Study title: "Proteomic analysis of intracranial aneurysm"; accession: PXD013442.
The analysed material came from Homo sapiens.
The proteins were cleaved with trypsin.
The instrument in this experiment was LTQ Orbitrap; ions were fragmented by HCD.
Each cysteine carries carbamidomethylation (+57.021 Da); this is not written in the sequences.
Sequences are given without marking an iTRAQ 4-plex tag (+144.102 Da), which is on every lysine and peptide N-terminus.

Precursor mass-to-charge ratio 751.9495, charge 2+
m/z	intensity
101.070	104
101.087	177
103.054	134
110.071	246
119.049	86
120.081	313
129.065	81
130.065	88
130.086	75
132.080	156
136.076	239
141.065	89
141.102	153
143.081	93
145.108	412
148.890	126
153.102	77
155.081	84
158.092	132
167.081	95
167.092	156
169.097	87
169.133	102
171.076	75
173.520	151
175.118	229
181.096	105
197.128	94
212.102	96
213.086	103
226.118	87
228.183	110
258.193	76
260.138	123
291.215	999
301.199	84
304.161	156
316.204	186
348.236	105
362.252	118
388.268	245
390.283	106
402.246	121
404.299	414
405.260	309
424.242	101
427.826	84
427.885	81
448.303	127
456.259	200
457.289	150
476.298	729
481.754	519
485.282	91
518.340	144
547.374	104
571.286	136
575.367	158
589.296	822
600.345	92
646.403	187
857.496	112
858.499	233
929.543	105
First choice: LFAVAPNQNLK
Match probability: 99%
Also possible: none
Formula: C64[13C]6H115N17[15N]2O17; Precursor error: -1.1 ppm; Taxon: Homo sapiens
Fragment ions:
- 291.215: y1
- 404.299: y2
- 518.340: y3
- 258.193: b1
- 405.260: b2
- 476.298: b3
- 575.367: b4
- 646.403: b5
- 857.496: b7
- 456.259: y7-17^2
- 448.303: a3
- 547.374: a4
- 101.070: Imm-Q
- 120.081: Imm-F
- 145.108: cleaved tag